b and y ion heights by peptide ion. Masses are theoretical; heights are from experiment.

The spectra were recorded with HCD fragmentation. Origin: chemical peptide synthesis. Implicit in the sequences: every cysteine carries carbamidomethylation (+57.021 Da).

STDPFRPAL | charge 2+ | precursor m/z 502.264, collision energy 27
[
[132.102,57] = y1
[189.087,228] = b2
[203.139,17] = y2
[300.192,88] = y3
[302.184,4] = y5^2+
[304.114,113] = b3
[350.711,442] = y6^2+
[401.167,6] = b4
[408.224,164] = y7^2+
[456.293,49] = y4
[458.748,4] = y8^2+
[548.235,4] = b5
[603.361,107] = y5
[700.414,999] = y6
[704.336,89] = b6
[815.441,507] = y7
[872.426,35] = b8
[916.489,10] = y8
]

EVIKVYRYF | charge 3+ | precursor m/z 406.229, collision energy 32
[
[166.086,88] = y1
[329.150,39] = y2
[438.242,246] = y6^2+
[485.251,213] = y3
[494.784,48] = y7^2+
[648.314,802] = y4
[747.382,999] = y5
[875.477,144] = y6
]

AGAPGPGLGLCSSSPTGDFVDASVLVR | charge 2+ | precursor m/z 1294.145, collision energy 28
[
[175.119,86] = y1
[274.187,27] = y2
[297.156,14] = b4
[354.177,21] = b5
[387.271,65] = y3
[486.340,27] = y4
[508.251,25] = b7
[573.372,37] = y5
[621.336,141] = b8
[644.409,137] = y6
[678.357,36] = b9
[759.436,84] = y7
[791.441,84] = b10
[858.504,26] = y8
[951.472,51] = b11
[1005.573,82] = y9
[1038.504,21] = b12
[1117.560,203] = y22^2+
[1120.600,13] = y10
[1125.536,36] = b13
[1146.070,30] = y23^2+
[1194.597,999] = y24^2+
[1212.568,59] = b14
[1230.115,93] = y25^2+
[1375.722,177] = y13
[1462.754,67] = y14
[1549.786,56] = y15
[1582.717,17] = b18
[1636.818,60] = y16
[1796.848,70] = y17
[1966.954,50] = y19
]

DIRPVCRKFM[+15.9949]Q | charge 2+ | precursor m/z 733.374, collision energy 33
[
[147.076,357] = y1
[229.118,92] = b2
[294.112,45] = y2
[385.219,224] = b3
[513.287,52] = b8^2+
[541.268,50] = y8^2+
[581.341,41] = b5
[619.318,45] = y9^2+
[660.339,74] = b10^2+
[675.860,999] = y10^2+
[897.472,54] = b7
[1081.528,131] = y8
]

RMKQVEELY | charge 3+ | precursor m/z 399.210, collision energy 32
[
[182.081,999] = y1
[272.655,105] = b4^2+
[288.149,118] = b2
[322.189,83] = b5^2+
[386.710,73] = b6^2+
[416.244,110] = b3
[451.232,111] = b7^2+
[507.774,35] = b8^2+
[544.302,318] = b4
[643.371,80] = b5
[772.413,132] = b6
[901.456,182] = b7
]

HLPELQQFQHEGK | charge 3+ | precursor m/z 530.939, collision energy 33
[
[147.113,428] = y1
[204.134,227] = y2
[251.150,999] = b2
[295.668,79] = b5^2+
[333.177,106] = y3
[373.185,71] = y6^2+
[470.236,212] = y4
[477.246,385] = b4
[590.330,259] = b5
[598.294,212] = y5
[670.833,556] = y11^2+
[718.388,139] = b6
[727.375,127] = y12^2+
[745.363,283] = y6
[873.421,137] = y7
]

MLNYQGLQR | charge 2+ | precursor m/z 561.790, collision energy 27
[
[175.119,89] = y1
[245.132,476] = b2
[301.174,6] = y5^2+
[303.178,89] = y2
[359.175,316] = b3
[382.706,34] = y6^2+
[416.262,41] = y3
[439.728,86] = y7^2+
[473.283,505] = y4
[496.270,91] = y8^2+
[522.238,67] = b4
[601.342,451] = y5
[650.297,20] = b5
[707.318,7] = b6
[764.405,418] = y6
[820.402,4] = b7
[878.448,999] = y7
[948.461,4] = b8
[991.532,123] = y8
]